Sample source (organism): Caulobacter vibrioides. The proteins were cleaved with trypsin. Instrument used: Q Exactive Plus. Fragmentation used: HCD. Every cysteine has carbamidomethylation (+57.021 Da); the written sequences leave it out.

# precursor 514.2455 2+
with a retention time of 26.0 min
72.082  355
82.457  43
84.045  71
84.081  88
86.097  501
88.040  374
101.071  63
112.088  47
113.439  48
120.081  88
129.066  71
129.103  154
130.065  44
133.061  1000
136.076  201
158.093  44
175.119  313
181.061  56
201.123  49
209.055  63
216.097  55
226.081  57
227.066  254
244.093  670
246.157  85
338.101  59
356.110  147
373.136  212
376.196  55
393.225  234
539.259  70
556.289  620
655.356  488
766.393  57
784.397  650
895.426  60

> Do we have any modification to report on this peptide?
No, there is none to report.

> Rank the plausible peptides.
DQEVYFAR
Estimated confidence: secure, 99%

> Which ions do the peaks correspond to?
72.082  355 [V immonium]
82.457  43 [?]
84.045  71 [E-18 immonium]
84.081  88 [?]
86.097  501 [?]
88.040  374 [a_1]
101.071  63 [Q immonium]
112.088  47 [R-17 immonium]
113.439  48 [?]
120.081  88 [F immonium]
129.066  71 [?]
129.103  154 [?]
130.065  44 [?]
133.061  1000 [?]
136.076  201 [Y immonium]
158.093  44 [y_1-17]
175.119  313 [y_1]
181.061  56 [?]
201.123  49 [?]
209.055  63 [?]
216.097  55 [a_2]
226.081  57 [b_2-18]
227.066  254 [b_2-17]
244.093  670 [b_2]
246.157  85 [y_2]
338.101  59 [?]
356.110  147 [b_3-17]
373.136  212 [b_3]
376.196  55 [y_3-17]
393.225  234 [y_3]
539.259  70 [y_4-17]
556.289  620 [y_4]
655.356  488 [y_5]
766.393  57 [y_6-18]
784.397  650 [y_6]
895.426  60 [y_7-17]

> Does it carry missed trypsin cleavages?
Zero.

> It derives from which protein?
Small ribosomal subunit protein uS9 (rpsI, B8H554), residues 61 to 68.

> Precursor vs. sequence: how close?
From the calculated m/z, 514.2458, an error of -0.6 ppm follows.